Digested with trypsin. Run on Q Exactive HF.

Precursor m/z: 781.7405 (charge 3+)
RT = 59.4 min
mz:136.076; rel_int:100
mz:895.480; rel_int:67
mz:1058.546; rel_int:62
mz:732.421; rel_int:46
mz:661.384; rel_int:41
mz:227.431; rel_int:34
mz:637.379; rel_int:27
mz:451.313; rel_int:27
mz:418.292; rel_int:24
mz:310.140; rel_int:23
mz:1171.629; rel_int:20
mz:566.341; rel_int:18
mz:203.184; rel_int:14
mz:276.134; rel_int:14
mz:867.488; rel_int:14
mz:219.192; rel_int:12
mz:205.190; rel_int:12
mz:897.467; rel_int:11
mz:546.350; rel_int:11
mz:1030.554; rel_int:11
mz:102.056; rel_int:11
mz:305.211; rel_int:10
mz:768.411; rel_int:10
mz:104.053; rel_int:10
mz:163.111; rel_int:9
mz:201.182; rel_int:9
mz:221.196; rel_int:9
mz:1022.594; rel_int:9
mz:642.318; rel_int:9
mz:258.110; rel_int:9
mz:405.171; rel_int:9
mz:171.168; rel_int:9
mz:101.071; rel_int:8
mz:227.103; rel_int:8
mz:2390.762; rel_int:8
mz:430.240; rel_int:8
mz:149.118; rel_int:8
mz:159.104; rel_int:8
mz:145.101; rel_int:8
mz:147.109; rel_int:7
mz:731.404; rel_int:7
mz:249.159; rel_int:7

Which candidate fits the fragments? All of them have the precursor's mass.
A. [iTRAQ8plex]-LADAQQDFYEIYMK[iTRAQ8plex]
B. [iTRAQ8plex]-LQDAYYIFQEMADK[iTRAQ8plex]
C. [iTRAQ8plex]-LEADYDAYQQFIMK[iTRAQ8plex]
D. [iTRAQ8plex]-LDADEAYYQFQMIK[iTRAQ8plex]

B. The matched b and y ions number 2 for A, 12 for B, 2 for C and 2 for D.

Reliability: high
Fragment annotation:
  101.071 immonium Q
  102.056 immonium E
  104.053 immonium M
  136.076 immonium Y
  258.110 int. QE
  276.134 int. FQ
  305.211 cleaved tag
  418.292 b1+
  451.313 y1+
  546.350 b2+
  566.341 y2+
  637.379 y3+
  661.384 b3+
  732.421 b4+
  768.411 y4+
  867.488 a5+
  895.480 b5+
  897.467 y5+
  1030.554 a6+
  1058.546 b6+
  1171.629 b7+